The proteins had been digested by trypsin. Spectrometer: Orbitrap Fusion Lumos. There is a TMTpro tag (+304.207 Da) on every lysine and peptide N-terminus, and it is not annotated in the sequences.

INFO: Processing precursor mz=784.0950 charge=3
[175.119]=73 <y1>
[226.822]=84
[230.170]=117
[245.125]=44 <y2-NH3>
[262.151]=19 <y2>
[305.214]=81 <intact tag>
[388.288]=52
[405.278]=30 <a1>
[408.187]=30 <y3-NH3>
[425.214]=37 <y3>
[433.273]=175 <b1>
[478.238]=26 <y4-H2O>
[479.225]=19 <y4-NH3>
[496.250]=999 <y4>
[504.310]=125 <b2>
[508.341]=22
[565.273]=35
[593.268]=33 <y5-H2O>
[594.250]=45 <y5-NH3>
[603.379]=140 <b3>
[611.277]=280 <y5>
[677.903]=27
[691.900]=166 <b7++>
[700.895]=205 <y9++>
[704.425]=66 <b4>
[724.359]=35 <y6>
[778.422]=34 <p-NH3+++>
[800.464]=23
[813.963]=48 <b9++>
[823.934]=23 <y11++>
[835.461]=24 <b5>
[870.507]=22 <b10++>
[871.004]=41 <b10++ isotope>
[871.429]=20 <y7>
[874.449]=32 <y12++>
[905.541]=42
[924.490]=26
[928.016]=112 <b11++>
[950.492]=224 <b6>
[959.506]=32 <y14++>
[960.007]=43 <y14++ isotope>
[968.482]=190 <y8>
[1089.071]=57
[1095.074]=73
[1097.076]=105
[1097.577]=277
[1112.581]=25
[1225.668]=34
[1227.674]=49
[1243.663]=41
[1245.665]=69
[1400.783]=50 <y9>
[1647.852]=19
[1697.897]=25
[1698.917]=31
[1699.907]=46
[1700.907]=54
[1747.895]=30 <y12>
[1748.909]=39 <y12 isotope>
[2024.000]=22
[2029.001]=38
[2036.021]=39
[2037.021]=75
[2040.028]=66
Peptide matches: {"QAVTMDKPFLN[Deamidated]AYSR": "99%"}
Calculated mass: 2349.2648 Da
Mass error: -0.7 ppm
Intensity explained: 70%
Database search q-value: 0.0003
Neutral mass: 2349.263 Da
Order not shown by the fragments: none